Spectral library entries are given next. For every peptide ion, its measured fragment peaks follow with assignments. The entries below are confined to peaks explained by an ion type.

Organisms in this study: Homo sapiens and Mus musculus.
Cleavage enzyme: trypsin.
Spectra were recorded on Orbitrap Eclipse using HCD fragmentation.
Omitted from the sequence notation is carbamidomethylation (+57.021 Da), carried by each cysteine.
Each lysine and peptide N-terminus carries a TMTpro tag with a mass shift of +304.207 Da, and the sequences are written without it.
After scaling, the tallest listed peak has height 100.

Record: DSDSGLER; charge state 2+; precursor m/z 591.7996
157.108 2 y1-18
158.092 8 y1-17
175.119 50 y1
243.134 2 int. LE
258.145 4 int. SGL
287.135 9 y2-17
304.162 5 y2
305.214 3 intact tag
347.120 2 int. SDSG
387.188 3 int. SGLE
400.219 3 y3-17
420.242 12 b1
457.241 2 y4-17
474.267 7 y4
507.274 4 b2
543.289 4 y5-18
544.274 3 y5-17
561.299 100 y5
622.300 17 b3
659.300 3 y6-17
676.324 2 y6
709.333 5 b4
745.347 4 y7-18
748.343 3 b5-18
763.357 62 y7
766.353 29 b5
851.442 9 a6
879.436 7 b6
Probability: 99%